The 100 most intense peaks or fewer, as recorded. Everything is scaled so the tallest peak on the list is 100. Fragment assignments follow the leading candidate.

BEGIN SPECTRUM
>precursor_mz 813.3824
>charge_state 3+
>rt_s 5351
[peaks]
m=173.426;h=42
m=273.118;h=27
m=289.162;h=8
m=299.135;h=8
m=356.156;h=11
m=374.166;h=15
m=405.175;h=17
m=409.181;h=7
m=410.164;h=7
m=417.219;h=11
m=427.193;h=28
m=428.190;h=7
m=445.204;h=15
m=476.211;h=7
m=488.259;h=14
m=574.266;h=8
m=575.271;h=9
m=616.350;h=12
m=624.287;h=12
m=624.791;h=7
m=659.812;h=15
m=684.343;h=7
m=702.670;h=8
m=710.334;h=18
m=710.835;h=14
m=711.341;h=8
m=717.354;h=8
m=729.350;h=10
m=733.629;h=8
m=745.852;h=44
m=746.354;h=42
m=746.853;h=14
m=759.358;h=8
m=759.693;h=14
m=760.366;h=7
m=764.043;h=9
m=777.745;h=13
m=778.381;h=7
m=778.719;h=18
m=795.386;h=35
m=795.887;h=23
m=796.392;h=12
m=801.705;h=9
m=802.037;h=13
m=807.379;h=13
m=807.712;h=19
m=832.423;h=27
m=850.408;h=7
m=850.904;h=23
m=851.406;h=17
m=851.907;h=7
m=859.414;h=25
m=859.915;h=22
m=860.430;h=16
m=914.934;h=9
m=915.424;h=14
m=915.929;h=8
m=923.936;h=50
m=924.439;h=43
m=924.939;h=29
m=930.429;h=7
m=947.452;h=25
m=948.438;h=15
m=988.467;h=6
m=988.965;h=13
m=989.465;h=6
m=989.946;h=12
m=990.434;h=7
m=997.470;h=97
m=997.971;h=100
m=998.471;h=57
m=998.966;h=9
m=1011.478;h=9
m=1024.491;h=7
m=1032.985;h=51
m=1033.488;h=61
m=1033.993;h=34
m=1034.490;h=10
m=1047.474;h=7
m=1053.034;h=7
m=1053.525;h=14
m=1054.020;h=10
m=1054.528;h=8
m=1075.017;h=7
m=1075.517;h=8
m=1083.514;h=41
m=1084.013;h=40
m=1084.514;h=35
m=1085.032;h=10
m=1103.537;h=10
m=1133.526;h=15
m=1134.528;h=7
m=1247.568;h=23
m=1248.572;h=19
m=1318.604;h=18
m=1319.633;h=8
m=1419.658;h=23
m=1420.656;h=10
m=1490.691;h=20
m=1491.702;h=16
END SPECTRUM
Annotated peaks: 289.162 = y2 +NR, 417.219 = y3 +Q, 488.259 = y4 +A, 616.350 = y5 +K, 832.423 = y7 +SE, 947.452 = y8 +D, 1133.526 = y9 +W, 1247.568 = y10 +N, 624.287 = y10²⁺, 1318.604 = y11 +A, 659.812 = y11²⁺, 1419.658 = y12 +T, 710.334 = y12²⁺, 1490.691 = y13 +A, 745.852 = y13²⁺, 795.386 = y14²⁺ +V, 859.414 = y15²⁺ +Q, 923.936 = y16²⁺ +E, 997.470 = y17²⁺ +F, 1032.985 = y18²⁺ +A, 1083.514 = y19²⁺ +T, 273.118 = b3 +SGQ, 374.166 = b4 +T, 445.204 = b5 +A, 948.438 = b9, 850.408 = y15-H2O²⁺, 850.904 = y15-NH3²⁺, 914.934 = y16-H2O²⁺, 915.424 = y16-NH3²⁺, 988.467 = y17-H2O²⁺, 988.965 = y17-NH3²⁺, 356.156 = b4-H2O, 427.193 = b5-H2O, 574.266 = b6-H2O, 930.429 = b9-H2O, 807.379 = precursor-H2O³⁺, 405.175 = FEQ internal, 476.211 = AFEQ internal, 624.791 = y10²⁺ isotope, 710.835 = y12²⁺ isotope, 711.341 = y12²⁺ 2nd isotope, 746.354 = y13²⁺ isotope, 746.853 = y13²⁺ 2nd isotope, 795.887 = y14²⁺ isotope, 796.392 = y14²⁺ 2nd isotope, 807.712 = precursor-H2O³⁺ isotope, 851.406 = y15-NH3²⁺ isotope, 851.907 = y15-NH3²⁺ 2nd isotope, 859.915 = y15²⁺ isotope, 915.929 = y16-NH3²⁺ isotope, 924.439 = y16²⁺ isotope, 924.939 = y16²⁺ 2nd isotope, 989.465 = y17-NH3²⁺ isotope, 997.971 = y17²⁺ isotope, 998.471 = y17²⁺ 2nd isotope, 998.966 = y17²⁺ 3rd isotope, 1033.488 = y18²⁺ isotope, 1033.993 = y18²⁺ 2nd isotope, 1034.490 = y18²⁺ 3rd isotope, 1084.013 = y19²⁺ isotope, 1084.514 = y19²⁺ 2nd isotope, 1134.528 = y9 isotope, 1248.572 = y10 isotope, 1420.656 = y12 isotope, 1491.702 = y13 isotope
Best match: SGQTAFEQVATANWDSEKAQNR [0.99]
Modified residues: none | Formula: C102H156N32O38 | Precursor error: -0.2 ppm | Intensity explained: 81% | Cleavages seen: 17 of 21 | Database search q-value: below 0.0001 | Order taken from the database: S1-Q3, S16-E17, N21-R22

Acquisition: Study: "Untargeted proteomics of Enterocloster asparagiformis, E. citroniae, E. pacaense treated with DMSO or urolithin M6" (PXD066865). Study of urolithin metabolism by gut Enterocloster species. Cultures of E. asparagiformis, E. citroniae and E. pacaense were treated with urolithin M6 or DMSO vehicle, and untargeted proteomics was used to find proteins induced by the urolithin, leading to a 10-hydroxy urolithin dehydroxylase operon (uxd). The sample: material: cell lysate; treatment: vehicle (DMSO); time: 4 h. Enzymatic digestion was performed using trypsin. Spectra from Orbitrap Fusion.